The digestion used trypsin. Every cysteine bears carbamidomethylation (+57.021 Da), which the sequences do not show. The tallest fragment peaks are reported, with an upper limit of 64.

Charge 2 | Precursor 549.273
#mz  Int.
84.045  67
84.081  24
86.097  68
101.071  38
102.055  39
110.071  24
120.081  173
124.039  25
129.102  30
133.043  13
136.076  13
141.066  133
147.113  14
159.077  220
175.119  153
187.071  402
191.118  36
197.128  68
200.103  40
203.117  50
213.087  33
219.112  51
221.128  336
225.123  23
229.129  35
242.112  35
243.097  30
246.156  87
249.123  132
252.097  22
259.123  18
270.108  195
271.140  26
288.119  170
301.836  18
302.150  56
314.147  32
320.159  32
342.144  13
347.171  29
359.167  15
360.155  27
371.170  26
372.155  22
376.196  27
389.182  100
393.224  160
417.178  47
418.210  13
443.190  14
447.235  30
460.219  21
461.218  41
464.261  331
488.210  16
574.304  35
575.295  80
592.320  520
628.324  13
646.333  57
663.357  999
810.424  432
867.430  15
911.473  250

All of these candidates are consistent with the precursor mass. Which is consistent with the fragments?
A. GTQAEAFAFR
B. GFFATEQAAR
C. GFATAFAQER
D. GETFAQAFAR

D. Ion types: b and y; matched: 3 for A, 4 for B, 2 for C and 10 for D.

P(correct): 0.99
Matched peaks:
- 663.357: y(6)
- 592.320: y(5)
- 810.424: y(7)
- 187.071: b(2)
- 221.128: int TF-CO
- 464.261: y(4)
- 911.473: y(8)
- 159.077: a(2)
- 270.108: b(3)-H2O
- 120.081: immonium F
- 288.119: b(3)
- 393.224: y(3)
- 175.119: y(1)
- 249.123: int TF
- 246.156: y(2)
- 575.295: y(5)-NH3
- 84.045: immonium E-H2O
- 646.333: y(6)-NH3
- 302.150: int TFA-H2O
- 219.112: int FA
- 417.178: b(4)-H2O
- 200.103: int AQ
- 102.055: immonium E
- 101.071: immonium Q
- 191.118: int FA-CO
- 229.129: y(2)-NH3
- 320.159: int TFA
- 447.235: y(4)-NH3
- 347.171: int FAQ
- 376.196: y(3)-NH3
- 271.140: int AQA
- 488.210: b(5)-H2O
- 418.210: int FAQA